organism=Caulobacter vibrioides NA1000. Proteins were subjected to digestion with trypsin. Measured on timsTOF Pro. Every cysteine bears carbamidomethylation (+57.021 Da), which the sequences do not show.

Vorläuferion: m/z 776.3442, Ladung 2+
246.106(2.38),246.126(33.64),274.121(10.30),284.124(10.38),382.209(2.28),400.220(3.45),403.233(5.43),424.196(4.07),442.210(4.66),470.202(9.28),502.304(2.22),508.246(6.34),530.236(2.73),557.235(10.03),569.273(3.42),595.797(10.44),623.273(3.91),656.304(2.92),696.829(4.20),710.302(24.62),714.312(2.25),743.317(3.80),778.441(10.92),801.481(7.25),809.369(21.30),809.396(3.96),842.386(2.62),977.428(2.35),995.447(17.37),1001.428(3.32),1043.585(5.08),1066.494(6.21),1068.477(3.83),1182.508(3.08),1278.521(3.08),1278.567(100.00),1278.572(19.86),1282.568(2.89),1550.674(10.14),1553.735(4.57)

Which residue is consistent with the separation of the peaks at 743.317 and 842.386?
The interval measures 99.069 and matches valine (V), residue mass 99.068.

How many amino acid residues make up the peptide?
A total of 13 residues.

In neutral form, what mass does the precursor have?
It comes to 1550.674 Da, via (m/z − 1.00728) × 2.

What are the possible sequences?
CLPDAWVSDTEMK (almost certain)

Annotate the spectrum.
246.126 (a2); 274.121 (b2); 284.124 (int PDA); 470.202 (int PDAW); 508.246 (y4); 557.235 (b5); 569.273 (int PDAWV); 623.273 (y5); 656.304 (int PDAWVS); 710.302 (y6); 743.317 (b6); 809.369 (y7); 842.386 (b7); 977.428 (y8-H2O); 995.447 (y8); 1066.494 (y9); 1278.567 (y11)